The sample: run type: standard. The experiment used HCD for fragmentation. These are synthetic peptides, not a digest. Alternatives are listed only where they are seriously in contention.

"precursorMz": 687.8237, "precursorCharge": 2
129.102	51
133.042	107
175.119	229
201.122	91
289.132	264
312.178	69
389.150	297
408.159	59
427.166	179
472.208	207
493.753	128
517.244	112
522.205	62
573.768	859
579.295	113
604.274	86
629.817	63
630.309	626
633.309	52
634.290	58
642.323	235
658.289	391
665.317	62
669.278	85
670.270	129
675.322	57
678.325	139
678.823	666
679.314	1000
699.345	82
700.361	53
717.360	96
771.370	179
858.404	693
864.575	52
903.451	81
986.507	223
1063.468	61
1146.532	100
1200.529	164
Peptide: DIC[Carbamidomethyl]KSLWC[Carbamidomethyl]HR
Conf.: very strong, 99%
Mass error: -0.3 ppm
Matched intensity: 81%
Bond coverage: 9 of 9
Measured neutral mass: 1373.633 Da
Residues whose order the peaks leave open: none
Identified fragments: 175.119 (y1), 312.178 (y2), 472.208 (y3), 658.289 (y4), 771.370 (y5), 858.404 (y6), 986.507 (y7), 493.753 (y7^2), 1146.532 (y8), 573.768 (y8^2), 630.309 (y9^2), 389.150 (b3), 517.244 (b4), 604.274 (b5), 717.360 (b6), 1063.468 (b8), 1200.529 (b9), 699.345 (b6-18), 201.122 (a2), 678.823 (precursor-18^2), 679.314 (precursor-17^2), 289.132 (int C[Carbamidomethyl]K), 133.042 (C(cam) immonium)